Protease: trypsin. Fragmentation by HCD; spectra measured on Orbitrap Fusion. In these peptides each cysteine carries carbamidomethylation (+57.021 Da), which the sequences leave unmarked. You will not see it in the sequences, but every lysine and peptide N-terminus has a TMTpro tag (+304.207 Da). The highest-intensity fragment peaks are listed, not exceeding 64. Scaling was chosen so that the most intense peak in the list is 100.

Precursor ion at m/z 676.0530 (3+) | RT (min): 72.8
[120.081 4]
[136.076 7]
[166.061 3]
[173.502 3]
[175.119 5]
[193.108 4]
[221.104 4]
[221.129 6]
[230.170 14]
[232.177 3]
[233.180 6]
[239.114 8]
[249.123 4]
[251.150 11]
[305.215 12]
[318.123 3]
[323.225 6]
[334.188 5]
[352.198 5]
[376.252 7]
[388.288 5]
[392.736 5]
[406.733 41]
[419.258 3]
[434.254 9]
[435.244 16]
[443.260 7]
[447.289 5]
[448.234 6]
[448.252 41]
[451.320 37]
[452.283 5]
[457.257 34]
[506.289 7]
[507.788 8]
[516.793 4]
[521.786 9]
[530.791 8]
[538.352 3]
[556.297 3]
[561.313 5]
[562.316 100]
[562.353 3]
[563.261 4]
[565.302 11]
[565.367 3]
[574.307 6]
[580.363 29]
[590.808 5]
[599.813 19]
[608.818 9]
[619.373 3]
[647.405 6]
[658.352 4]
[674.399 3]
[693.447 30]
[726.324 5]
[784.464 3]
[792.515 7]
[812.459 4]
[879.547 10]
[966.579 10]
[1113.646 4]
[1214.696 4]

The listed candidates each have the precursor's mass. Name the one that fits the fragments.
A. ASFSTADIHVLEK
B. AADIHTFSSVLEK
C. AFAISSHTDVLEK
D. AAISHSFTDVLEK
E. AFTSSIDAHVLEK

Best fit: B

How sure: near certain
Matched peaks: 120.081: Imm-F, 221.104: int. HT-H2O, 221.129: int. TF-CO, 239.114: int. HT, 249.123: int. TF, 251.150: int. IH, 305.215: tag ion, 334.188: int. IHT-H2O, 352.198: int. IHT, 376.252: b1, 406.733: b5²⁺, 447.289: b2, 448.252: b6-H2O²⁺, 451.320: y1, 457.257: b6²⁺, 521.786: b7-H2O²⁺, 530.791: b7²⁺, 562.316: b3, 562.353: y2-H2O, 565.302: b8-H2O²⁺, 574.307: b8²⁺, 580.363: y2, 608.818: b9-H2O²⁺, 658.352: b10-H2O²⁺, 693.447: y3, 784.464: a5, 792.515: y4, 812.459: b5, 879.547: y5, 966.579: y6, 1113.646: y7, 1214.696: y8